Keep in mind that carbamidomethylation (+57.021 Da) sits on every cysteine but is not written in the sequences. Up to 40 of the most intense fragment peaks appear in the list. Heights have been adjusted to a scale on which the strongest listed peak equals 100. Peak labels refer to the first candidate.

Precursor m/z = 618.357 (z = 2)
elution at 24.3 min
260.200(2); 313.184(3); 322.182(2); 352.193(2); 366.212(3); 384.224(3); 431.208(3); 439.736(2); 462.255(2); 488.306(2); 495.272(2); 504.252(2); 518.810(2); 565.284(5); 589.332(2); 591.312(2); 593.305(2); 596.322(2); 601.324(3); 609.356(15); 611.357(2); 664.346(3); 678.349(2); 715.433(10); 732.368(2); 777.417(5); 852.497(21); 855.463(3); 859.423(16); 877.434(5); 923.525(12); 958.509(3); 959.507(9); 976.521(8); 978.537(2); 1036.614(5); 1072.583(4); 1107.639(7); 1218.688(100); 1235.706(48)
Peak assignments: y2 260.20, y4 488.31, y6 715.43, y7 852.50, y8 923.53, y9 1036.61, y9++ 518.81, y10 1107.64, b3 313.18, b4 384.22, b9 976.52, b4-H2O 366.21, b5-NH3 504.25, b9-H2O 958.51, b10-NH3 1072.58, parent-H2O++ 609.36, parent 1235.71
Sequence: QAIAHNIEVIK [0.99]
Modified residues: none
Calculated monoisotopic mass: 1234.7034 Da
Bond coverage: 7 of 10
Residues the ladder does not order: N6-I7, E8-V9, I10-K11

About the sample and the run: Biological source: Flavobacterium johnsoniae. Digestion enzyme: trypsin. Recorded on timsTOF Pro.